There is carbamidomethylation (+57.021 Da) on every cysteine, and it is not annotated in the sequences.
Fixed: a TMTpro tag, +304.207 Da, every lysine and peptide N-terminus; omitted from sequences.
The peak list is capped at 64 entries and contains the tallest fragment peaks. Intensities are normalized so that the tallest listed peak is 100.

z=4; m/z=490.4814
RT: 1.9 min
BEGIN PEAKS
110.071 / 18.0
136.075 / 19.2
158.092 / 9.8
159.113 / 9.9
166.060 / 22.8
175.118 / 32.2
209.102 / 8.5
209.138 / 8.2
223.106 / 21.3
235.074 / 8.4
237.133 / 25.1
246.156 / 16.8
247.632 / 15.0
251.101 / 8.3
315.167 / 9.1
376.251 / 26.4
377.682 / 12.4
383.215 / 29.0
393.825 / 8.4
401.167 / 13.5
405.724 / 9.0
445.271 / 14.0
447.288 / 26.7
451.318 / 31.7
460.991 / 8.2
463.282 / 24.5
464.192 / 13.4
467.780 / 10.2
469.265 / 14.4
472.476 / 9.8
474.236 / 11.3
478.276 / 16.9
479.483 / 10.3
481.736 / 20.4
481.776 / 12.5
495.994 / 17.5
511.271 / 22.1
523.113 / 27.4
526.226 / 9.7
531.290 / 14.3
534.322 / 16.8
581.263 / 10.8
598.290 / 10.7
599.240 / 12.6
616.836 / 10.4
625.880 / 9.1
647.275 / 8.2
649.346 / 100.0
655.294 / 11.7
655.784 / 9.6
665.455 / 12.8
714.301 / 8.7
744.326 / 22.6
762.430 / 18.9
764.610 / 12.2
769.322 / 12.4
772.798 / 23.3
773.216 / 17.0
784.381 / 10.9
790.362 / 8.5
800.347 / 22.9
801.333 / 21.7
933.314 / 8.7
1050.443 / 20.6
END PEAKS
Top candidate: AASDLM(ox)SYCEQHAR
Assignment confidence: 0.99
Modifications: oxidation on M6
Theoretical neutral mass: 1957.8947 Da
Mass error: +0.9 ppm
Matched intensity: 38%
Cleavages seen: 11 of 13
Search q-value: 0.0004
Protein: Guanine nucleotide-binding protein G(I)/G(S)/G(O) subunit gamma-7 (GNG7, O60262)
Residues: 31-44
Fragment ions: H immonium 110.071, Y immonium 136.075, y1-NH3 158.092, y1 175.118, y2 246.156, b1 376.251, y3 383.215, b2 447.288, y4 511.271, b3 534.322, y9^2 599.240, y10-NH3^2 647.275, b4 649.346, y10^2 655.784, b5 762.430, y6 800.347, y8 1050.443

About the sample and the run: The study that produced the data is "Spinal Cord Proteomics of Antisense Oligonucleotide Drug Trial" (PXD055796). Sample organism: Homo sapiens. Conditions of this sample: run type: fraction series; material: spinal cord tissue; extract: high-pH reversed-phase peptide fraction; fraction: 49. The proteins underwent trypsin digestion. Instrument = Orbitrap Astral; fragmentation = HCD.